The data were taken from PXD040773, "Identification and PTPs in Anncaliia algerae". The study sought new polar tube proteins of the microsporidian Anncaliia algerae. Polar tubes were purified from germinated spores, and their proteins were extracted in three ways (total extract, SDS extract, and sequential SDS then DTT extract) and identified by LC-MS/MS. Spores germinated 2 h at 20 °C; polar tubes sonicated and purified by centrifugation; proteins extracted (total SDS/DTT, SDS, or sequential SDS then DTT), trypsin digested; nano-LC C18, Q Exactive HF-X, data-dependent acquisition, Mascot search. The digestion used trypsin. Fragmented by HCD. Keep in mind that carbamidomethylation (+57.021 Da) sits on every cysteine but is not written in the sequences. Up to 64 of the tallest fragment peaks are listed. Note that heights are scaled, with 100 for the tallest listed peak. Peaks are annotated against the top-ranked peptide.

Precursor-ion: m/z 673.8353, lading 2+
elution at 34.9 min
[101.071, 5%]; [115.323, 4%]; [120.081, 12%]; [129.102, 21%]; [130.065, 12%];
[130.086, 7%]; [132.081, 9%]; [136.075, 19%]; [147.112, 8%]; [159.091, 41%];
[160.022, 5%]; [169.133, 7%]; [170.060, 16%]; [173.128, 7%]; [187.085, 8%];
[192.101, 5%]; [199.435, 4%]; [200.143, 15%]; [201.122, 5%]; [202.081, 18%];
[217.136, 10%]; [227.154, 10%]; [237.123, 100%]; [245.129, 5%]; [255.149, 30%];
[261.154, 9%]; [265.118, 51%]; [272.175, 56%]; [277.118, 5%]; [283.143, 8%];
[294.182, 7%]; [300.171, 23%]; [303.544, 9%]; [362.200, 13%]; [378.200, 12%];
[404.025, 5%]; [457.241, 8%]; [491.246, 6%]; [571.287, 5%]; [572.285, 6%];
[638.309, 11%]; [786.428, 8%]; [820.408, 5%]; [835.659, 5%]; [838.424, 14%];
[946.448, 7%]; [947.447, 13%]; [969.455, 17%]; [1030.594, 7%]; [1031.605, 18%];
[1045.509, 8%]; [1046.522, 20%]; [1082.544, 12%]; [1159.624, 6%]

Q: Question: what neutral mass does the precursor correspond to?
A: Using (m/z − 1.00728) × 2, the mass is 1345.656 Da.

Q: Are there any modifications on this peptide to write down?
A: No, none to report.

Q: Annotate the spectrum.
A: a2 at 237.123, b2 at 265.118, y1-H2O at 129.102, Imm-Y at 136.075, y8 at 969.455, y7 at 838.424, y3 at 362.200, Imm-F at 120.081, y9 at 1082.544, b3 at 378.200, y5 at 638.309, y2 at 261.154, y1 at 147.112, y1-NH3 at 130.086, y4 at 491.246, y7-H2O at 820.408

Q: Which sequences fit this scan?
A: TYLMSLFETNK - 0.99

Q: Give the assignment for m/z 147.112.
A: The identity of the m/z 147.112 peak is y1: the last residue (K), charge 1+.

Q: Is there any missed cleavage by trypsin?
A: No site was missed.